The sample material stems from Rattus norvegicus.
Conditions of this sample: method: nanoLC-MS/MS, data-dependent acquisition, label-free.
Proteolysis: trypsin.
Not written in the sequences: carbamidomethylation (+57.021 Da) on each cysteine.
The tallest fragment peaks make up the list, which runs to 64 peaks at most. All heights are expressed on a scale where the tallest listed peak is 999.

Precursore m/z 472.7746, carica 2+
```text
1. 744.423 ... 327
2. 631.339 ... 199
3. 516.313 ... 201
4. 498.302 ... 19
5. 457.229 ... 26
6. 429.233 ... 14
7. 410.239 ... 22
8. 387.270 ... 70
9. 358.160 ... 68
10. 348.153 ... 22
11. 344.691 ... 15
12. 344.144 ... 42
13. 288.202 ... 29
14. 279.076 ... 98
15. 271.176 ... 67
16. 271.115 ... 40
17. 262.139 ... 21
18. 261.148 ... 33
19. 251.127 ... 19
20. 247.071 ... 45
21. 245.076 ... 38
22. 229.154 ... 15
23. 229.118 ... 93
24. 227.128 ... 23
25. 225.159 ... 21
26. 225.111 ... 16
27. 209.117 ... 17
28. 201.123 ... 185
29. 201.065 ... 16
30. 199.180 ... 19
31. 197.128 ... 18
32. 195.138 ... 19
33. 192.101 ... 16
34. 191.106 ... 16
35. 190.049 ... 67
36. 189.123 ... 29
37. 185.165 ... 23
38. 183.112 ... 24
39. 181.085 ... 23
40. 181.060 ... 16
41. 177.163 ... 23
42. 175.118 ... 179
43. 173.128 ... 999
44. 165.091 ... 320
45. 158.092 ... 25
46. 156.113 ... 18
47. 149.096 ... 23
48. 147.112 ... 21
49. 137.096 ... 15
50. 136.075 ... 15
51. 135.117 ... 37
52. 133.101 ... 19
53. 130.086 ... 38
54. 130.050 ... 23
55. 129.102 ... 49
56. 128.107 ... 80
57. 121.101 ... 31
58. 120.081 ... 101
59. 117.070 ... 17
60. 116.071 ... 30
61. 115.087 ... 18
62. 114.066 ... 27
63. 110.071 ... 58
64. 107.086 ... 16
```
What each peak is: 158.092 (y1-NH3), 173.128 (a2), 175.118 (y1), 183.112 (b2-H2O), 201.123 (b2), 229.118 (int. LD), 245.076 (int. DE), 271.176 (y2-NH3), 288.202 (y2), 344.144 (int. DEV), 358.160 (int. LDE), 387.270 (y3), 429.233 (b4), 457.229 (int. LDEV), 498.302 (y4-H2O), 516.313 (y4), 631.339 (y5), 744.423 (y6)
Peptide: SILDEVIR [0.99]
Mods: none; Backbone bonds with an ion: 6 of 7; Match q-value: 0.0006; Measured neutral mass: 943.535 Da; Cleavage: one end was not made by the enzyme; Order taken from the database: S1-I2